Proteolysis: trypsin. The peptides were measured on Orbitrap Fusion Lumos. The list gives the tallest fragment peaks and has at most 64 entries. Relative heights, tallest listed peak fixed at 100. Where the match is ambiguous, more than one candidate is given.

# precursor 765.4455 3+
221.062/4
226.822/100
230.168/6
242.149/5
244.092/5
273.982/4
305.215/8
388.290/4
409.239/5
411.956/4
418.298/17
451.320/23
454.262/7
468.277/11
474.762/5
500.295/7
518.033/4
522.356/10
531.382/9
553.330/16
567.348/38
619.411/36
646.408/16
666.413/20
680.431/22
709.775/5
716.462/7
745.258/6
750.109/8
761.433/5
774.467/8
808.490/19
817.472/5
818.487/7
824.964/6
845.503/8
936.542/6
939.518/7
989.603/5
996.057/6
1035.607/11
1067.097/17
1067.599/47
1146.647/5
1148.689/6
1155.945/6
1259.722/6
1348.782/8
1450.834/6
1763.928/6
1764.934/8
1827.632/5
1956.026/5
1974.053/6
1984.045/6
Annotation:
ion	m/z
y5	936.542
y6 +V	1035.607
y7 +I	1148.689
y9 +AE	1348.782
y12^2 +QAT	824.964
y13 +D	1763.928
b1 +(tmtpro)-L	418.298
b2 +I	531.382
b3 +D	646.408
b4 +Q	774.467
b5 +A	845.503
b8 +TAE	1146.647
b9 +I	1259.722
tag ion	305.215
y13+i	1764.934
Best hit: (tmtpro)-LIDQATAEIVET(fo)AK(tmtpro)R
Confidence: 85%
Alternatives: n/a
Modifications: a TMTpro tag on the N-terminus, formylation on T12 and a TMTpro tag on K14; Formula: C88[13C]14H174N22[15N]4O32; Precursor error: +0.4 ppm; Explained intensity: 20%; Bond coverage: 9 of 14; Precursor neutral mass: 2293.315 Da; Order not fixed by the main ion series: A7-E8, E11-R15